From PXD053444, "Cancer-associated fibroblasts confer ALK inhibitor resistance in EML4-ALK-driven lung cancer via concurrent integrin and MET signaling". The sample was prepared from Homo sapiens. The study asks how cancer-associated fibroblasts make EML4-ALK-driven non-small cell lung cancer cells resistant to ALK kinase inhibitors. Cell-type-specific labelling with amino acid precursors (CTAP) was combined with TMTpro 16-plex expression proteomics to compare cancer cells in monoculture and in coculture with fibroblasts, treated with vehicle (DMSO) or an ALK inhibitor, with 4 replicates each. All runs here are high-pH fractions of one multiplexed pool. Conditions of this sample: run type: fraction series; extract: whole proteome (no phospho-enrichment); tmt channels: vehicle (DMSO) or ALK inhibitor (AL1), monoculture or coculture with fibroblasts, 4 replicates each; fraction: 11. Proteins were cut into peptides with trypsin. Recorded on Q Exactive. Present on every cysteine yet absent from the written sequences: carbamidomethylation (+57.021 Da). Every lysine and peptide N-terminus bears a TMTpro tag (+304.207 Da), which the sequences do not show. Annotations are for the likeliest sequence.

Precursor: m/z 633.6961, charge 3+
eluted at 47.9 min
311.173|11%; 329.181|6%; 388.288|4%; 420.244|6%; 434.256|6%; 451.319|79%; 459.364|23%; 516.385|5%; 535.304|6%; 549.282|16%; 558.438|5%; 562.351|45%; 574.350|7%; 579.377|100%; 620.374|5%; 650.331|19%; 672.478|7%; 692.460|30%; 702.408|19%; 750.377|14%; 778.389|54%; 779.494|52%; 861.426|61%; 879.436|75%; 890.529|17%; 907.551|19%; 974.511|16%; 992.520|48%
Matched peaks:
311.173,int LQS-H2O
329.181,int LQS
434.256,b1
451.319,y1
549.282,b2
562.351,y2-NH3
579.377,y2
650.331,b3
692.460,y3
778.389,b4
779.494,y4
861.426,b5-H2O
879.436,b5
890.529,y5-NH3
907.551,y5
974.511,b6-H2O
992.520,b6
Proposed sequence: EDTQTLQSLQK (prob. 0.99)
Modified residues: only the fixed ones; Error: +3.1 ppm; Intensity explained: 87%; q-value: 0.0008; Protein's organism: Homo sapiens; Neutral mass: 1898.066 Da